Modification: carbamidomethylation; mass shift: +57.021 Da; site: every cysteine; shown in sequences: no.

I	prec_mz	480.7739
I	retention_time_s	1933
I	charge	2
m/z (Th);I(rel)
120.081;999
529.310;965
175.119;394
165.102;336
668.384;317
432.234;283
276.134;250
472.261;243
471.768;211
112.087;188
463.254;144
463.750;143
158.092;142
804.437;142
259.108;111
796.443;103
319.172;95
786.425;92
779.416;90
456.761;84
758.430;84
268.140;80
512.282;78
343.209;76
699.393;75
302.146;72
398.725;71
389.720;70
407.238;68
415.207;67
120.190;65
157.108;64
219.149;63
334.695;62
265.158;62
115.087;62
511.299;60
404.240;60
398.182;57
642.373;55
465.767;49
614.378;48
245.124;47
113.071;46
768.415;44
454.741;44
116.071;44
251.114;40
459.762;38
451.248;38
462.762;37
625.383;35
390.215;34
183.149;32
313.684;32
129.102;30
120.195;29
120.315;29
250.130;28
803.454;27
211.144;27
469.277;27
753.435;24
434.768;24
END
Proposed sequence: FQRPLGSR
Confidence in the match: 99%
Mods: none | Theoretical neutral mass: 959.5301 Da | Share of listed intensity explained: 73% | Cleavages seen: 6 of 7 | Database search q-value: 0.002 | Measured neutral mass: 959.533 Da | Specificity: one end was not made by the enzyme
Fragment matches:
mz,ion
120.081,imm. F
529.310,y5
175.119,y1
668.384,y6-NH3
432.234,b3
276.134,b2
472.261,precursor-NH3++
471.768,precursor-H2O++
112.087,imm. R-NH3
158.092,y1-NH3
259.108,b2-NH3
796.443,y7-NH3
319.172,y3
786.425,b7
758.430,a7
512.282,y5-NH3
343.209,y6++
699.393,b6
302.146,y3-NH3
398.725,y7-NH3++
407.238,y7++
415.207,b3-NH3
157.108,y1-H2O
334.695,y6-NH3++
511.299,y5-H2O
404.240,a3
642.373,b5
614.378,a5
245.124,y2-NH3
768.415,b7-H2O
183.149,int. PL-CO
211.144,int. PL

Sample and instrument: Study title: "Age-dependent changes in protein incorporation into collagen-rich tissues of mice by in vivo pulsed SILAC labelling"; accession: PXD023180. Organism of origin: Mus musculus. Sample conditions: treatment: pulsed SILAC heavy lysine diet. Peptides were produced with trypsin as the protease. The technique used to fragment the peptides was HCD.